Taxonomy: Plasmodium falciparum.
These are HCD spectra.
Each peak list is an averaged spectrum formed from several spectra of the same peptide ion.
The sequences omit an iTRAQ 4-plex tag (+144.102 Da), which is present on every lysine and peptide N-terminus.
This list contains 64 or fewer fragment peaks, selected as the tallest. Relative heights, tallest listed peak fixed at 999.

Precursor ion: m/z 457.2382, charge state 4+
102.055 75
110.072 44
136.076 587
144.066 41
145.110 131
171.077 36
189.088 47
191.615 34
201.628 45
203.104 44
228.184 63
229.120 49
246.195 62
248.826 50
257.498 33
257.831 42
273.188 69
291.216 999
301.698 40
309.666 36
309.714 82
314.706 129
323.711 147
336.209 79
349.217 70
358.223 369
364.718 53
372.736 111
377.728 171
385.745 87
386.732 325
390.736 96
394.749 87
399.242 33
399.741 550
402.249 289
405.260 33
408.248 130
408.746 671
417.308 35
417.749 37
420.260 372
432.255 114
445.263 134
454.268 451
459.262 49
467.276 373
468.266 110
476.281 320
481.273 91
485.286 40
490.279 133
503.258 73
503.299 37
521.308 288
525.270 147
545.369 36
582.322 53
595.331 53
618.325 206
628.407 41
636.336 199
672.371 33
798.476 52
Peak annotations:
291.216	y_1
420.260	y_2
521.308	y_3
636.336	y_4
417.308	b_1
545.369	b_2
273.188	b_2^2+
323.711	b_3^2+
402.249	y_2-H2O
201.628	y_2-H2O^2+
503.299	y_3-H2O
618.325	y_4-H2O
309.666	y_4-H2O^2+
628.407	b_3-H2O
314.706	b_3-H2O^2+
358.223	b_4-H3PO4^2+
408.746	b_5-H3PO4^2+
490.279	b_6-H3PO4^2+
229.120	int. ID
102.055	immonium E
136.076	immonium Y
145.110	intact tag
Putative peptide: KQTS[+79.9663]TYIDTEK
Assignment confidence: 55%
Alternatives: KQT[+79.9663]STYIDTEK, 35%; KQTST[+79.9663]YIDTEK, 5%
Protein match: Cytoadherence-linked asexual protein 3.1 (CLAG3.1, O77310) | Position in protein: 1379-1389